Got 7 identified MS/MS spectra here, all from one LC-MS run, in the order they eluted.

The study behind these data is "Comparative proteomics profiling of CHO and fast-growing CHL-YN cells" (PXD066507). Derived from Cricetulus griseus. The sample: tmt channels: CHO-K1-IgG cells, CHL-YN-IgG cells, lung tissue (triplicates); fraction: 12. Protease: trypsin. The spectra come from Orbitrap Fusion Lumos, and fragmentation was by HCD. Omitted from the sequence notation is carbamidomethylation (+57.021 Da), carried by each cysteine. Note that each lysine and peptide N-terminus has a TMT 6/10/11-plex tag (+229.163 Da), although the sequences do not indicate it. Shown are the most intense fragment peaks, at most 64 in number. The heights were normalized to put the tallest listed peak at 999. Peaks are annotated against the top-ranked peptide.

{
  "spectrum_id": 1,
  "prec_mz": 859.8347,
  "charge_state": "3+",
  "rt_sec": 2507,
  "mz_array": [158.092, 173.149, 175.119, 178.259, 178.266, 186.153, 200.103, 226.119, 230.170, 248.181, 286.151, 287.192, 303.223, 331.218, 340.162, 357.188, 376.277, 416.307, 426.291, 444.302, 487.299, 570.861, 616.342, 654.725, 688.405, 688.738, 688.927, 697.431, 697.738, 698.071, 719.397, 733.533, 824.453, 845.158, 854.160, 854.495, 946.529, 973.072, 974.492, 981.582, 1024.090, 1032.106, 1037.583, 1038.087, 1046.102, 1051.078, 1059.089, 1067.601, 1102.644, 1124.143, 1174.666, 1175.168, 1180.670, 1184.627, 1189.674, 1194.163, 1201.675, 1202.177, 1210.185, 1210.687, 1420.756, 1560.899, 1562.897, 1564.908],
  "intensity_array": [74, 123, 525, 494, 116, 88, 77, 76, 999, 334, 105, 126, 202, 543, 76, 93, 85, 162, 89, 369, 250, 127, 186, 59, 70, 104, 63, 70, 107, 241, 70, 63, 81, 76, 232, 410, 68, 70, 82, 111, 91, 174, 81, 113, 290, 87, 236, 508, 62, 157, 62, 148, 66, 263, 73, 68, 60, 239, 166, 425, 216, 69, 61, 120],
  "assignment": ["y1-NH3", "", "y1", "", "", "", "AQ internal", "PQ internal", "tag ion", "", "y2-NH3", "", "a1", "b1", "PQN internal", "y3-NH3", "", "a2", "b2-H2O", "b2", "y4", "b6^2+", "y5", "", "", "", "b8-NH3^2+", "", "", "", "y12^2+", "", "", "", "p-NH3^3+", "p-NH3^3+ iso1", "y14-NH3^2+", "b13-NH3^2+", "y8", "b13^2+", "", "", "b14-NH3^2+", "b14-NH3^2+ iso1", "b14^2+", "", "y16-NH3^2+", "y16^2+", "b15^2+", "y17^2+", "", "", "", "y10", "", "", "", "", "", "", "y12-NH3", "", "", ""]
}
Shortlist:
1) TLPQNKPRPLTQEEIAQR (confident, 99%)
Modified residues: only the fixed ones
Theoretical neutral mass: 2576.4804 Da

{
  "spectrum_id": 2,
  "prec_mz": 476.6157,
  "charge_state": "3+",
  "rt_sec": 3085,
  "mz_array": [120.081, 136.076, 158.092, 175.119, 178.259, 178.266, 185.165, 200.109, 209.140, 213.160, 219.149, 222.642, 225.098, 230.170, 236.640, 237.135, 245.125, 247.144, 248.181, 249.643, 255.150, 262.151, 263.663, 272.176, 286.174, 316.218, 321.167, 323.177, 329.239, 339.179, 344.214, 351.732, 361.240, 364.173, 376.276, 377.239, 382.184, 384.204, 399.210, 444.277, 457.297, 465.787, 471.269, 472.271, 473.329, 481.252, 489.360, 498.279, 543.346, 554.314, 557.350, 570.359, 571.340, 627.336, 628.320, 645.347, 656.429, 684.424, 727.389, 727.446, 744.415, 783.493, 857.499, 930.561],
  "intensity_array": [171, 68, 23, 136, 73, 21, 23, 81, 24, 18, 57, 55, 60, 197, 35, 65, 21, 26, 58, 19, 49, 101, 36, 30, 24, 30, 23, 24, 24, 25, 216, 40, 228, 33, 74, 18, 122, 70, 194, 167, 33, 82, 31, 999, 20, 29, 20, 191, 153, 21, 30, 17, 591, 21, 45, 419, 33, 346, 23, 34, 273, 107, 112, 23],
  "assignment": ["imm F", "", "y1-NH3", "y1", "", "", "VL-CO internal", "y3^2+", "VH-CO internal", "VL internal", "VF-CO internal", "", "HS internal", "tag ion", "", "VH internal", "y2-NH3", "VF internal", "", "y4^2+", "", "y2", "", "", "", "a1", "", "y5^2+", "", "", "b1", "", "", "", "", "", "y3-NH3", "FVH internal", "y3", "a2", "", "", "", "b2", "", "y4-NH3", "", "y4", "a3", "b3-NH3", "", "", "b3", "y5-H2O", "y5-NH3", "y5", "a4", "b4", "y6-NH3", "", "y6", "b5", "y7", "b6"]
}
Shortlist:
1) NQVLVFVHSR (confident, 99%)
Modified residues: only the fixed ones
Theoretical neutral mass: 1426.8248 Da

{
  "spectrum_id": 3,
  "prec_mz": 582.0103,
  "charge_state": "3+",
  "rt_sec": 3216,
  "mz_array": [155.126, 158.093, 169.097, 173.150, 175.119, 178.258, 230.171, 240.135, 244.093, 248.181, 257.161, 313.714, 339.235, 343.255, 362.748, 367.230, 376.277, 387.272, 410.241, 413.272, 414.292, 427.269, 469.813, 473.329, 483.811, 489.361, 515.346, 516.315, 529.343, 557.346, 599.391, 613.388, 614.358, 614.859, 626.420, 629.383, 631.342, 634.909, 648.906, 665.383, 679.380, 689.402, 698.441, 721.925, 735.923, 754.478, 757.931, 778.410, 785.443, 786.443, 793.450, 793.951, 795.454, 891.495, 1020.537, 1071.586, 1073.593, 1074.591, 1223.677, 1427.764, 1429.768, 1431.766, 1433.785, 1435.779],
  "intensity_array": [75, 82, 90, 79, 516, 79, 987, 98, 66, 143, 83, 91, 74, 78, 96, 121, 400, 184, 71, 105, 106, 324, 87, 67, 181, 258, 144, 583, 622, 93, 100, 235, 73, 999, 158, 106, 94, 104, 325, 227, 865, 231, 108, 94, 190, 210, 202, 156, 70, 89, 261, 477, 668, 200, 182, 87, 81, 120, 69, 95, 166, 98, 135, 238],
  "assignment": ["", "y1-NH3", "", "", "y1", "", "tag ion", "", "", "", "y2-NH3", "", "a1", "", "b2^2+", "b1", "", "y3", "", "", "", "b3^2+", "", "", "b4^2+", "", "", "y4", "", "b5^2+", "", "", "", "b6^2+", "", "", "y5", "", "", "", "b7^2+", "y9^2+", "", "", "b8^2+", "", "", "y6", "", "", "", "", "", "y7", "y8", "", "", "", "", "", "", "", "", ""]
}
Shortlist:
1) HKELFDELVR (confident, 99%)
Modified residues: only the fixed ones
Theoretical neutral mass: 1743.0085 Da
Protein: Adenosine kinase (ADK, P55262)
Taxon: Cricetulus griseus

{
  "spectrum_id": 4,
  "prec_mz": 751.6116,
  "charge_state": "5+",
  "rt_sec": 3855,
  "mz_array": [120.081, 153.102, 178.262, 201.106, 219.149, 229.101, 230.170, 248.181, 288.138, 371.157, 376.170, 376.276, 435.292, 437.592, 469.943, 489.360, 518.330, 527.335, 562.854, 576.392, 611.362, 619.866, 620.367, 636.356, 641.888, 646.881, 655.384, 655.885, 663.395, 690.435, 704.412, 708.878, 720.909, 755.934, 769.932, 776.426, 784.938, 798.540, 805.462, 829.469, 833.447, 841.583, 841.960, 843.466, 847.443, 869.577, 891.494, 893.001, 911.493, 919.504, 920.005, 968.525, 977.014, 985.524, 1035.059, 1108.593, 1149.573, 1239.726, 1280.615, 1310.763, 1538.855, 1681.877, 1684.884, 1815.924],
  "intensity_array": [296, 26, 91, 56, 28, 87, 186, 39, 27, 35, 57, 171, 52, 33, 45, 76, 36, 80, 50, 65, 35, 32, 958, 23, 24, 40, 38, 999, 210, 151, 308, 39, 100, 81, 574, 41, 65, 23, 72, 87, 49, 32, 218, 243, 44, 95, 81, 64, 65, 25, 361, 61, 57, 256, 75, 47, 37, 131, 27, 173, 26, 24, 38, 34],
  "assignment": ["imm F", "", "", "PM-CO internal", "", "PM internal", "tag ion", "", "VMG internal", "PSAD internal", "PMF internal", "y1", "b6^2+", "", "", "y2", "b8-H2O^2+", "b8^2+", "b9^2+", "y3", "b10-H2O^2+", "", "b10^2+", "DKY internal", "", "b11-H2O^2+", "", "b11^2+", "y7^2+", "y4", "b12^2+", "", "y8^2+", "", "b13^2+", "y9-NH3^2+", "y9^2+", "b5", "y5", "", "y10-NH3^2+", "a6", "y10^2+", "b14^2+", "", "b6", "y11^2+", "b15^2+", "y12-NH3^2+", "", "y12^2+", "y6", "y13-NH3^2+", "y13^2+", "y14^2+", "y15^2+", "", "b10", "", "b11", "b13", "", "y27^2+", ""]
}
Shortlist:
1) RVIISAPSADAPMFVMGVNQDKYDNSLK (confident, 99%)
Modified residues: only the fixed ones
Theoretical neutral mass: 3753.0202 Da

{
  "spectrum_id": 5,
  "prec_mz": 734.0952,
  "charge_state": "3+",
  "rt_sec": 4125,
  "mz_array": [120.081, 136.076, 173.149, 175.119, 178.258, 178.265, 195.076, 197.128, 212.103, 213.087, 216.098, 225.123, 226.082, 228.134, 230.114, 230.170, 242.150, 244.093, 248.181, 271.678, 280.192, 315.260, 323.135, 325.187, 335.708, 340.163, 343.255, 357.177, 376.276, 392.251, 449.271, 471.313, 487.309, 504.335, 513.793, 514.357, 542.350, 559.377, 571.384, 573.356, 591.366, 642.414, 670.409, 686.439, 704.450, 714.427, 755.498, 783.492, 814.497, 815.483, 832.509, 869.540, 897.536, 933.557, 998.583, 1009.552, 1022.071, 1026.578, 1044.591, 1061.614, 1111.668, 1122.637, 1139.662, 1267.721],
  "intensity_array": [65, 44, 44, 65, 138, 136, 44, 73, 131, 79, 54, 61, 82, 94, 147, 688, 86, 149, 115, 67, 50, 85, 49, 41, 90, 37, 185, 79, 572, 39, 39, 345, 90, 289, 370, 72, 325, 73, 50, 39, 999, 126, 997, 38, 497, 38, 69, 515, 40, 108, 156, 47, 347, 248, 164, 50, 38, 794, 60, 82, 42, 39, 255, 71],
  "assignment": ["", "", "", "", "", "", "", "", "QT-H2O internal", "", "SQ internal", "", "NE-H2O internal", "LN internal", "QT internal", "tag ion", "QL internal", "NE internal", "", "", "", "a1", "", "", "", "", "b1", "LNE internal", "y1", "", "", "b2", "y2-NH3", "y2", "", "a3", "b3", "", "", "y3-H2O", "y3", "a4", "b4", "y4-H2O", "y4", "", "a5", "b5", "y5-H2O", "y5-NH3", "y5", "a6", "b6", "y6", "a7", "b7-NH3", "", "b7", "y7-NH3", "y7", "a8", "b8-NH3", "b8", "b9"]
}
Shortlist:
1) LQAQLNELQTQLSQK (confident, 99%)
Modified residues: only the fixed ones
Theoretical neutral mass: 2199.2629 Da

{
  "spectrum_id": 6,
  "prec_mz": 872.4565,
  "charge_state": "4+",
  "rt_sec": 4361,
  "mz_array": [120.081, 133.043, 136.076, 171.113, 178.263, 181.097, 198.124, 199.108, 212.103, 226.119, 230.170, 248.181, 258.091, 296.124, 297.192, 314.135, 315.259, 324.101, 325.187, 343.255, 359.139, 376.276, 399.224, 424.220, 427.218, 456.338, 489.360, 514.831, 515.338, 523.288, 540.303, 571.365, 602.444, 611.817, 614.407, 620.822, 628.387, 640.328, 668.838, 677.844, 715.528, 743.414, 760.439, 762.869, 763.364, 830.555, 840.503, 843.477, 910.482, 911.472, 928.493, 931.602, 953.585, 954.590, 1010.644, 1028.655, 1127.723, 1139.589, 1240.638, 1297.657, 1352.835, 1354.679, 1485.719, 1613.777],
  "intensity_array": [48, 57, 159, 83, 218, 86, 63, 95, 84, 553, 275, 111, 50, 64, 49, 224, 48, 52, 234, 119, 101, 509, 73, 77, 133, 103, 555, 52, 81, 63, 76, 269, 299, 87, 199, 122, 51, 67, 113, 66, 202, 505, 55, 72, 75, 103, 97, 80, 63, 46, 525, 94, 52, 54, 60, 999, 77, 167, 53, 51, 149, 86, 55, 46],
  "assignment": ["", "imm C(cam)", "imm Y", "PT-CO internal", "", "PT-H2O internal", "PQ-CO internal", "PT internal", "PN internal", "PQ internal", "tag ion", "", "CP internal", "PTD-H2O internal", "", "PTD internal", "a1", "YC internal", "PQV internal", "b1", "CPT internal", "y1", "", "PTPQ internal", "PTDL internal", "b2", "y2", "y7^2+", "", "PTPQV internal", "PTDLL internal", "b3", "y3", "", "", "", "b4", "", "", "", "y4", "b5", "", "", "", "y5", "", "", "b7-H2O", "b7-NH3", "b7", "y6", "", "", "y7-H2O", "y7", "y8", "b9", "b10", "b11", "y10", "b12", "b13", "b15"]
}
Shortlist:
1) LLDGDQGPNTGGMGAYCPTPQVPTDLLLK (confident, 99%)
Modified residues: only the fixed ones
Theoretical neutral mass: 3485.7940 Da

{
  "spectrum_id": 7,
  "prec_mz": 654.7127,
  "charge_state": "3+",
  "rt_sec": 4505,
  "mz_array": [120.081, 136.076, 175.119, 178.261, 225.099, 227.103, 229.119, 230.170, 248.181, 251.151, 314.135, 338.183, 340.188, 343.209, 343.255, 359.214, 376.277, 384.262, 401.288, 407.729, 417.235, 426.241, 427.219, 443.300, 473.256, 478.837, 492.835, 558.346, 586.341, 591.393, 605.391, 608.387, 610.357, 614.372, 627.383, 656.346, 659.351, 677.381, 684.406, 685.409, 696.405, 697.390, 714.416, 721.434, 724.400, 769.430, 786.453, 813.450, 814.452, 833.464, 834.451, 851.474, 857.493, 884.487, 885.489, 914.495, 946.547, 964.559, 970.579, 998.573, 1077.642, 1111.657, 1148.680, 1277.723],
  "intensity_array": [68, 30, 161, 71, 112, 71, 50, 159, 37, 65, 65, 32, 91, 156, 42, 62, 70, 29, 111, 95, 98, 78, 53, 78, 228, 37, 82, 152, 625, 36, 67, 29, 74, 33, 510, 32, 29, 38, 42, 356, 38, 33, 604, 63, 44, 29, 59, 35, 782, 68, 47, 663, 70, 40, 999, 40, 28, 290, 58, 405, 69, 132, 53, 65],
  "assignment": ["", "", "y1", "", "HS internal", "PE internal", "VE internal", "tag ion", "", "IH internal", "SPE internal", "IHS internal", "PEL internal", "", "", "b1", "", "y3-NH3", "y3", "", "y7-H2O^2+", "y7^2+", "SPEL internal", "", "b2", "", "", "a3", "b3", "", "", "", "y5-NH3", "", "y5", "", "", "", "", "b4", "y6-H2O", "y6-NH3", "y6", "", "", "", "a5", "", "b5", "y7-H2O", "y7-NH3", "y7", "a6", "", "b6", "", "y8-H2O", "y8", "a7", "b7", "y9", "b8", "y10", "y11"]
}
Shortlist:
1) ENIVEAIIHSPELIR (confident, 99%)
Modified residues: only the fixed ones
Theoretical neutral mass: 1961.1149 Da